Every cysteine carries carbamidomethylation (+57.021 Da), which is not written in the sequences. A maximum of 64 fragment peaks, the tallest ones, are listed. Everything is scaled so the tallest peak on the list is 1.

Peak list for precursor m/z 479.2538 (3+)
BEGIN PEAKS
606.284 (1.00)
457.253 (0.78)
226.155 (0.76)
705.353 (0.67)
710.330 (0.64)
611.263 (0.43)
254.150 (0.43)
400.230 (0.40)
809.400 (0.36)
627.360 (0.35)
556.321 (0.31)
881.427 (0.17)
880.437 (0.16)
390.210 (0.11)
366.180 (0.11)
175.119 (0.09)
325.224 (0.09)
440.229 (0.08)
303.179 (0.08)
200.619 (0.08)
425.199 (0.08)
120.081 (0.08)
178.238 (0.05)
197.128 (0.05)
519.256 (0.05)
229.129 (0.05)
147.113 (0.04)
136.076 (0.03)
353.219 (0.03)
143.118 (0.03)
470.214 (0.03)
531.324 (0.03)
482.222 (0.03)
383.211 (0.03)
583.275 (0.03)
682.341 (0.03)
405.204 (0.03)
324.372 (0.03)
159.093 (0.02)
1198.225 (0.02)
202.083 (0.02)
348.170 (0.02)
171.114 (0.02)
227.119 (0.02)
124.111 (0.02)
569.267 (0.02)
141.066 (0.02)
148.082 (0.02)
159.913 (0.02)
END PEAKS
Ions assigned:
175.119 → y1
303.179 → y3
400.230 → y4
200.619 → y4++
457.253 → y5
229.129 → y5++
556.321 → y6
627.360 → y7
425.199 → b3
482.222 → b4
611.263 → b5
710.330 → b6
809.400 → b7
405.204 → b7++
880.437 → b8
440.229 → y5-NH3
682.341 → a6
143.118 → int(VA-CO)
171.114 → int(VA)
254.150 → int(VGP)
Putative IDs:
  (carb)-MLHGEVVAVGPGAR (80%)
Precursor neutral mass: 1434.740 Da

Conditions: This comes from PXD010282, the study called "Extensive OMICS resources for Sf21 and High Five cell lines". Species in the dataset: Spodoptera frugiperda and Trichoplusia ni. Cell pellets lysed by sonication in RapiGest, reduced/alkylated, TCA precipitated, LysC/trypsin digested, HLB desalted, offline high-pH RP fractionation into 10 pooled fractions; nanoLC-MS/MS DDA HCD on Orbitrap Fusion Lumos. Sample conditions: strain: High Five; material: cells; extract: tryptic peptides, high pH reversed-phase prefractionated; method: MaxQuant Andromeda peak list, HCD FTMS. Enzyme used for proteolysis: trypsin. Where isotope peaks gave a fragment's charge, it was converted to its singly charged m/z.